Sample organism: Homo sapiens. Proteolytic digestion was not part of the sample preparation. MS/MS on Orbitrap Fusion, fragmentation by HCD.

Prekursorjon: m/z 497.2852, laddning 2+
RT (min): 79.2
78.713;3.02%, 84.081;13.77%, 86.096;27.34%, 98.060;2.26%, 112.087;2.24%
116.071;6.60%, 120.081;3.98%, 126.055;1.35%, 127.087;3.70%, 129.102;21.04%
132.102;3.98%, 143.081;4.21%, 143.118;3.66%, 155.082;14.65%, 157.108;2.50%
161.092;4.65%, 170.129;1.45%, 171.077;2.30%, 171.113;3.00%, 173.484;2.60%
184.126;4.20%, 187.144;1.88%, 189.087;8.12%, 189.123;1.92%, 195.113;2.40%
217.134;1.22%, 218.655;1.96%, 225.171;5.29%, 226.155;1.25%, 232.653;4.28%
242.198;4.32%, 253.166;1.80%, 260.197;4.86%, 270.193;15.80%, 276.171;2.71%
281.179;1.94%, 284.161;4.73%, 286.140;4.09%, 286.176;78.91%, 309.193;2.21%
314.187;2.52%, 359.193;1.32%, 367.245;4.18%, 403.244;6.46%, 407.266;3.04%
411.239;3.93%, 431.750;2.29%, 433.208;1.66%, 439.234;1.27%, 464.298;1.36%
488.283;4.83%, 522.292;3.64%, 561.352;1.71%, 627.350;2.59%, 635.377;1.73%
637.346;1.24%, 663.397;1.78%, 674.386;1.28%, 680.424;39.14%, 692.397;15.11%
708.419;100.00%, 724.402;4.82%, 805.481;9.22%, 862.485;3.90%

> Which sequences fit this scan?
STIGIDFKI
Confidence: very high, 99%

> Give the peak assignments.
84.081 [immonium K-17] | 86.096 [immonium L/I] | 120.081 [immonium F] | 132.102 [y1] | 161.092 [a2] | 171.077 [b2-18] | 189.087 [b2] | 260.197 [y2] | 284.161 [b3-18] | 286.140 [int. GID] | 359.193 [b4] | 403.244 [y7^2+] | 407.266 [y3] | 433.208 [int. GIDF] | 488.283 [precursor-18^2+] | 522.292 [y4] | 635.377 [y5] | 674.386 [y6-18] | 692.397 [y6] | 805.481 [y7]
Probably mixed in: RLPPPFPGL (2+), giving 189.123 [y2] | 270.193 [b2] | 286.176 [y3] | 367.245 [b3] | 464.298 [b4] | 561.352 [b5] | 627.350 [y6] | 708.419 [b6] | 724.402 [y7]